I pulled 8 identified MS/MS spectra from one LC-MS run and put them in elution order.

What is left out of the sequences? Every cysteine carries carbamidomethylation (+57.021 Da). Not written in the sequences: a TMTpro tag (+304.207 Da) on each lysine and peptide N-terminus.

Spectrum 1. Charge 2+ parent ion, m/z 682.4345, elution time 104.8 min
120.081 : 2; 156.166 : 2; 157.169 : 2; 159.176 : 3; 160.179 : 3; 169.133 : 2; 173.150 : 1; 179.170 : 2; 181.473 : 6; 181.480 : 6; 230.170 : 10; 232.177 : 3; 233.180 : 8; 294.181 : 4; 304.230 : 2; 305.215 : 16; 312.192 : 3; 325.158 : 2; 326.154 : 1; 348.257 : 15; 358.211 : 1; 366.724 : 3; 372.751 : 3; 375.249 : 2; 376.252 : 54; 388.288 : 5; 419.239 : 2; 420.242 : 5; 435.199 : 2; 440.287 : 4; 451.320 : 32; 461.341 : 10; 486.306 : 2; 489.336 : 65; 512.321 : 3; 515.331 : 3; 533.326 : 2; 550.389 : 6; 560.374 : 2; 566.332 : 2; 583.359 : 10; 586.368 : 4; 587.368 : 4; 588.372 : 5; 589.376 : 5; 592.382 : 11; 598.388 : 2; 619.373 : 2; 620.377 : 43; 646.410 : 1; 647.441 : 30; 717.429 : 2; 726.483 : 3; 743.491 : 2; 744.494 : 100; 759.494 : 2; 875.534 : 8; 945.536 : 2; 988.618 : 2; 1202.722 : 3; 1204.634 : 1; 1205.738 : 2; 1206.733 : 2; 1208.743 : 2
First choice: ALMPPVK
How sure: 0.99
Explained intensity: 74%
Peak annotations: int(PPV) (294.181) | intact tag (305.215) | int(MPP) (326.154) | a1 (348.257) | y4++ (372.751) | b1 (376.252) | y1 (451.320) | a2 (461.341) | b2 (489.336) | y2 (550.389) | a3 (592.382) | b3 (620.377) | y3 (647.441) | b4 (717.429) | y4-H2O (726.483) | y4 (744.494) | y5 (875.534) | y6 (988.618)

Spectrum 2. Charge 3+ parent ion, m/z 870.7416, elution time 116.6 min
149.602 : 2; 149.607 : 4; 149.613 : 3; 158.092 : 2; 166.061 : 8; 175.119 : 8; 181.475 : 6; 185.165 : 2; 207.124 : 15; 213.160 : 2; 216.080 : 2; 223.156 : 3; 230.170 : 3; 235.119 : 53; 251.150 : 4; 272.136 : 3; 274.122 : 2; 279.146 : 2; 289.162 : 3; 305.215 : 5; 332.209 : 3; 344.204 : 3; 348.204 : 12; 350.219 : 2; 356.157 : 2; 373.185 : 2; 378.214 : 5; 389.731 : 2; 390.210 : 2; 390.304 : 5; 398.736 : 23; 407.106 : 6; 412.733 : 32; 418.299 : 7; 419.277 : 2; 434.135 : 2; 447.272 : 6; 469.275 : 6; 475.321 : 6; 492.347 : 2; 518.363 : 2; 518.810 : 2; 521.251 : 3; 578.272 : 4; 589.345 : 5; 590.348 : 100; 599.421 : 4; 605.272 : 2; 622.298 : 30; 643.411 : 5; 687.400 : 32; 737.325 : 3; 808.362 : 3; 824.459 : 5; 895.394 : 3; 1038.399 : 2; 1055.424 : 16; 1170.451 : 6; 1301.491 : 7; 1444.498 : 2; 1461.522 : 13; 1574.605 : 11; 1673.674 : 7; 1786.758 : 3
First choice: IGDPHLVICMDCSADTMTNR
How sure: 0.99
Explained intensity: 83%
Peak annotations: y1-NH3 (158.092) | y1 (175.119) | int(LV-CO) (185.165) | int(PH-CO) (207.124) | int(LV) (213.160) | int(HL-CO) (223.156) | int(PH) (235.119) | int(HL) (251.150) | y2-NH3 (272.136) | int(IC) (274.122) | y2 (289.162) | intact tag (305.215) | int(PHL) (348.204) | int(HLV) (350.219) | y3-NH3 (373.185) | y3 (390.210) | a1 (390.304) | int(CMD) (407.106) | b5++ (412.733) | b1 (418.299) | int(DCSA) (434.135) | int(PHLV) (447.272) | b6++ (469.275) | b2 (475.321) | b7++ (518.810) | y4 (521.251) | b3 (590.348) | y5-NH3 (605.272) | y5 (622.298) | b4 (687.400) | y6 (737.325) | y7 (808.362) | b5 (824.459) | y8 (895.394) | y9-NH3 (1038.399) | y9 (1055.424) | y10 (1170.451) | y11 (1301.491) | y12-NH3 (1444.498) | y12 (1461.522) | y13 (1574.605) | y14 (1673.674) | y15 (1786.758)

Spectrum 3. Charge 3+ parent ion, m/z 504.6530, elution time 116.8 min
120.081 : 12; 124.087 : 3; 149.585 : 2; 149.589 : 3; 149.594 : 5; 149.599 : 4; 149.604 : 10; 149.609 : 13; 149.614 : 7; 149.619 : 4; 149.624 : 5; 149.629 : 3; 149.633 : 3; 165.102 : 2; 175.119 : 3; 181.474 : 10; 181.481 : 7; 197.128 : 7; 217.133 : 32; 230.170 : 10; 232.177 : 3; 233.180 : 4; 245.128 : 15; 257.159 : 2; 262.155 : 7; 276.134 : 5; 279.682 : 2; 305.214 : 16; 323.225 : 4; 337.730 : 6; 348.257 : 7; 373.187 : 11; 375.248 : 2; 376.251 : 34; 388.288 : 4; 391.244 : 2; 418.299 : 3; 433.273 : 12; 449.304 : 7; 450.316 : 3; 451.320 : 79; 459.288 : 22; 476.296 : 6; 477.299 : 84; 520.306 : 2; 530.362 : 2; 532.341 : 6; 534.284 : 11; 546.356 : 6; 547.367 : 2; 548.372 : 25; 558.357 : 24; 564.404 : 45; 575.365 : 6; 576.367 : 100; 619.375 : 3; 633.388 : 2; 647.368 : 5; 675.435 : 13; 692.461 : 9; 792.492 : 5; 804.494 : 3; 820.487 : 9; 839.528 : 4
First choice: ATVPFQLK
How sure: 0.99
Explained intensity: 74%
Peak annotations: Imm-F (120.081) | int(VP) (197.128) | int(PF-CO) (217.133) | int(PF) (245.128) | int(FQ) (276.134) | intact tag (305.214) | a1 (348.257) | int(PFQ) (373.187) | b1 (376.251) | a2 (449.304) | y1 (451.320) | b2-H2O (459.288) | b2 (477.299) | a3 (548.372) | b3-H2O (558.357) | y2 (564.404) | b3 (576.367) | y3-NH3 (675.435) | y3 (692.461) | a5 (792.492) | b5 (820.487) | y4 (839.528)

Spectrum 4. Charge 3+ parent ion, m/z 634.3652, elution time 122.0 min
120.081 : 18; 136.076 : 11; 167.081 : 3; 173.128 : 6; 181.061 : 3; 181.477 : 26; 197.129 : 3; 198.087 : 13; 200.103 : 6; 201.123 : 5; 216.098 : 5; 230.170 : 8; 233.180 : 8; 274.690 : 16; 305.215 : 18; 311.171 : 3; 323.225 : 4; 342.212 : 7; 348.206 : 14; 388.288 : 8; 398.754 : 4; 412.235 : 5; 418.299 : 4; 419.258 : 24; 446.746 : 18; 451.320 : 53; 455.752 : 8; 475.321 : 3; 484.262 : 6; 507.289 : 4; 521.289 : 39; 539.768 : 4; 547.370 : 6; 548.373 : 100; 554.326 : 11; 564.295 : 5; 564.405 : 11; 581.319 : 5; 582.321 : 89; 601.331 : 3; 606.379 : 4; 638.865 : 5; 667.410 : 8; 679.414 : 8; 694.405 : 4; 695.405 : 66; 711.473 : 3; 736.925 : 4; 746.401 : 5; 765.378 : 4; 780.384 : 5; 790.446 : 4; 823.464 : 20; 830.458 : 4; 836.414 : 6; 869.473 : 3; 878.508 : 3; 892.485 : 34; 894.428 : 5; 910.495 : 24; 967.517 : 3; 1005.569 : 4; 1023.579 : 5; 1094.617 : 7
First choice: NYIQSLAQMPK
How sure: 0.99
Explained intensity: 65%
Peak annotations: Imm-Y (136.076) | int(SL-CO) (173.128) | int(QS-H2O) (198.087) | int(AQ) (200.103) | int(SL) (201.123) | int(QS) (216.098) | y2++ (274.690) | intact tag (305.215) | b1 (419.258) | y1 (451.320) | y2 (548.373) | a2 (554.326) | b2 (582.321) | a3 (667.410) | y3 (679.414) | b3 (695.405) | y4-NH3 (790.446) | b4 (823.464) | y5 (878.508) | b5-H2O (892.485) | b5 (910.495) | b6-H2O (1005.569) | b6 (1023.579) | b7 (1094.617)

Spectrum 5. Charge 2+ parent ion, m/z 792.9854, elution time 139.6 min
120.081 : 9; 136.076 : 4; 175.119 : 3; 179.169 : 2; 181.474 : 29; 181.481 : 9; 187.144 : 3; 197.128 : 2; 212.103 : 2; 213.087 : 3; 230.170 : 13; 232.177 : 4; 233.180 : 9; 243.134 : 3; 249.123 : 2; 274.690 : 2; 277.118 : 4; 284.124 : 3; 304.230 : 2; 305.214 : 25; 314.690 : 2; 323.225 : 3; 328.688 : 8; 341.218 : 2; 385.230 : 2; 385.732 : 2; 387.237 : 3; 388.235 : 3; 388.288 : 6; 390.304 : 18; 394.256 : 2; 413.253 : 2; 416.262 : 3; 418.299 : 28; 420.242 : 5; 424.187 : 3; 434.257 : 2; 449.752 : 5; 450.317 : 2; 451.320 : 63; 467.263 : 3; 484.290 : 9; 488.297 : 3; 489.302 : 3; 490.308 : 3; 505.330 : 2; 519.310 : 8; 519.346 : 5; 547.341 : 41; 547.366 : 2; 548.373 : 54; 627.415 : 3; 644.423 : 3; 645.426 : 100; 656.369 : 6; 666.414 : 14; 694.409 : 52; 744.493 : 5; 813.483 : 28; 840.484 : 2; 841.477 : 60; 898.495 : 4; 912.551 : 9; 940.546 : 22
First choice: LEFFVPPK
How sure: 0.99
Explained intensity: 74%
Peak annotations: Imm-F (120.081) | int(VP) (197.128) | int(EF-CO) (249.123) | int(EF) (277.118) | intact tag (305.214) | a1 (390.304) | b1 (418.299) | int(EFF) (424.187) | y1 (451.320) | a2 (519.346) | b2 (547.341) | y2 (548.373) | y3-H2O (627.415) | y3 (645.426) | a3 (666.414) | b3 (694.409) | y4 (744.493) | a4 (813.483) | b4 (841.477) | a5 (912.551) | b5 (940.546)

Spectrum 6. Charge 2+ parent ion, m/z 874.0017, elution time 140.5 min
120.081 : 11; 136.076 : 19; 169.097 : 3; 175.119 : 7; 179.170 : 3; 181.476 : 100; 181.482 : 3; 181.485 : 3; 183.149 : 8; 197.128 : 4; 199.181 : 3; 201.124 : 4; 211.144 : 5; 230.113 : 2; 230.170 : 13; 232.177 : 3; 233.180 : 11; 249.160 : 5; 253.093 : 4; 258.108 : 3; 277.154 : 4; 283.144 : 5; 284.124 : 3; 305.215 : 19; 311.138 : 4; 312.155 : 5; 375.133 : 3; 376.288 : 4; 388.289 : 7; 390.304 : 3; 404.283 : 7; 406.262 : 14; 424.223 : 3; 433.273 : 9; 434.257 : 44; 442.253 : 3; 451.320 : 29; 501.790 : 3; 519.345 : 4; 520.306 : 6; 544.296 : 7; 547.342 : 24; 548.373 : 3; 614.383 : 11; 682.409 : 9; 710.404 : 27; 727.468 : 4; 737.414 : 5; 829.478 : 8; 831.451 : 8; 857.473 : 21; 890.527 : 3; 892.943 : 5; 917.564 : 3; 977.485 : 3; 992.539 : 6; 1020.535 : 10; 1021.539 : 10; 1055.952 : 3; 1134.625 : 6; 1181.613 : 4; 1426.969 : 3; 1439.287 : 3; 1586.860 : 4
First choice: ELYFYIYK
How sure: 0.99
Explained intensity: 48%
Peak annotations: Imm-F (120.081) | Imm-Y (136.076) | intact tag (305.215) | a1 (406.262) | int(LYF) (424.223) | b1 (434.257) | y1 (451.320) | a2 (519.345) | b2 (547.342) | y2 (614.383) | a3 (682.409) | b3 (710.404) | y3 (727.468) | a4 (829.478) | b4 (857.473) | y4 (890.527) | a5 (992.539) | b5 (1020.535) | b5 isotope (1021.539)

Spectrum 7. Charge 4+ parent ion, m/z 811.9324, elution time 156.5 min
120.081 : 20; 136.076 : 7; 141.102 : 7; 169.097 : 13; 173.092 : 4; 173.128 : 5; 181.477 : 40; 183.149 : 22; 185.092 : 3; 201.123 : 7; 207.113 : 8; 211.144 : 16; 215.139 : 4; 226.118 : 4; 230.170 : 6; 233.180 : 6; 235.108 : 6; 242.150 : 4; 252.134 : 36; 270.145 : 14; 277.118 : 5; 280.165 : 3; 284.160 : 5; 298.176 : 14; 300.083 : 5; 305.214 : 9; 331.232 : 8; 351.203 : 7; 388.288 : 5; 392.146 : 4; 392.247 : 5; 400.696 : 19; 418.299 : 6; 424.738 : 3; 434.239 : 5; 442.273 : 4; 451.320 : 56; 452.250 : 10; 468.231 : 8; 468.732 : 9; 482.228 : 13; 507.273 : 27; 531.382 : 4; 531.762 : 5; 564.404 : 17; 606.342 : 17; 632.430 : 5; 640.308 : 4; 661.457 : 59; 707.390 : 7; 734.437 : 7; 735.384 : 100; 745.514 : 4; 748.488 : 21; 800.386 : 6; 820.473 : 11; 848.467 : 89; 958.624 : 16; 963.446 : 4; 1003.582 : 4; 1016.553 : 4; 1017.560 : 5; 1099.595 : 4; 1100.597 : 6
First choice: SDVEIPATVTAFSFEDDSAPLSPLK
How sure: 0.90
Explained intensity: 74%
Peak annotations: Imm-F (120.081) | int(PA-CO) (141.102) | int(PA) (169.097) | int(AT) (173.092) | int(TV-CO) (173.128) | int(IP-CO) (183.149) | int(SP) (185.092) | int(TV) (201.123) | int(FS-CO) (207.113) | int(IP) (211.144) | int(FS) (235.108) | int(PAT-H2O) (252.134) | int(PAT) (270.145) | int(FE) (277.118) | int(PLS-H2O) (280.165) | int(PLS) (298.176) | intact tag (305.214) | y3++ (331.232) | int(FED) (392.146) | b1 (392.247) | y1 (451.320) | b2 (507.273) | y2 (564.404) | b3 (606.342) | y3 (661.457) | a4 (707.390) | b4 (735.384) | y4 (748.488) | a5 (820.473) | b5 (848.467) | y6 (958.624) | b7 (1016.553) | b8-H2O (1099.595)

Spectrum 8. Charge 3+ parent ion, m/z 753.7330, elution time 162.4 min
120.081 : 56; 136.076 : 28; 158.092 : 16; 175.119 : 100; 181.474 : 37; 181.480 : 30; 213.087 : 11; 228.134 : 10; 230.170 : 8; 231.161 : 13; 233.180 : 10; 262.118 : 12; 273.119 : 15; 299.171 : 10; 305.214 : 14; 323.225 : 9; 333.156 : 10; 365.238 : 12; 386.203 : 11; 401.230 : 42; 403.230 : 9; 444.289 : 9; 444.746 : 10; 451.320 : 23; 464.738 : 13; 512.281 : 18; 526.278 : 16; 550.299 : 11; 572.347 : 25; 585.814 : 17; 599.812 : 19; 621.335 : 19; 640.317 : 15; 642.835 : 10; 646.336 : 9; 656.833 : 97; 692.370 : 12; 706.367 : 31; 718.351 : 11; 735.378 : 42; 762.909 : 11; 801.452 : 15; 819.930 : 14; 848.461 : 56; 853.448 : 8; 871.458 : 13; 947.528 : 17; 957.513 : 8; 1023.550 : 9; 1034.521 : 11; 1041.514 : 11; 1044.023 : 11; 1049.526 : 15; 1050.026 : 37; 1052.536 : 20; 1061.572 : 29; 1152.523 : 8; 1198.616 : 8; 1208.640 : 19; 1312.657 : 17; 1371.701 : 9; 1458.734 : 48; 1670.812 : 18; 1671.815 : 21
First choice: RQPDSYFNVLNAFLDR
How sure: 0.99
Explained intensity: 73%
Peak annotations: Imm-F (120.081) | Imm-Y (136.076) | y1-NH3 (158.092) | y1 (175.119) | int(PD) (213.087) | int(LN) (228.134) | b1++ (231.161) | int(FN) (262.118) | y2-NH3 (273.119) | int(LNA) (299.171) | intact tag (305.214) | int(NAF) (333.156) | y3-NH3 (386.203) | b4++ (401.230) | y3 (403.230) | b5++ (444.746) | b6++ (526.278) | y4 (550.299) | b2-NH3 (572.347) | b7++ (599.812) | y5 (621.335) | b8++ (656.833) | b9++ (706.367) | y6-NH3 (718.351) | y6 (735.378) | b10++ (762.909) | b4 (801.452) | b11++ (819.930) | y7 (848.461) | b5-NH3 (871.458) | y8 (947.528) | b6-NH3 (1034.521) | y9 (1061.572) | b7 (1198.616) | y10 (1208.640) | b8 (1312.657) | y11 (1371.701) | y12 (1458.734) | y14 (1670.812) | y14 isotope (1671.815)

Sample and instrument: Species listed for the study: Homo sapiens and Mus musculus. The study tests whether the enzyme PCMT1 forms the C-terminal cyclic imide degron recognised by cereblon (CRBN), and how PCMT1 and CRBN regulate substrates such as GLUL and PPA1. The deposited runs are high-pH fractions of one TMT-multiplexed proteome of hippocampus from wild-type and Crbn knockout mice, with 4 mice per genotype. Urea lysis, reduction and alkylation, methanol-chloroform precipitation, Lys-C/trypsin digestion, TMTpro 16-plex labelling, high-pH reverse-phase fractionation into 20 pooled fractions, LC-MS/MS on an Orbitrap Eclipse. Experimental condition: run type: fraction series; material: hippocampus; tmt channels: wild type and Crbn knockout mice (4 each); fraction: 7. The protease here was trypsin. Acquisition details: instrument Orbitrap Eclipse, fragmentation HCD.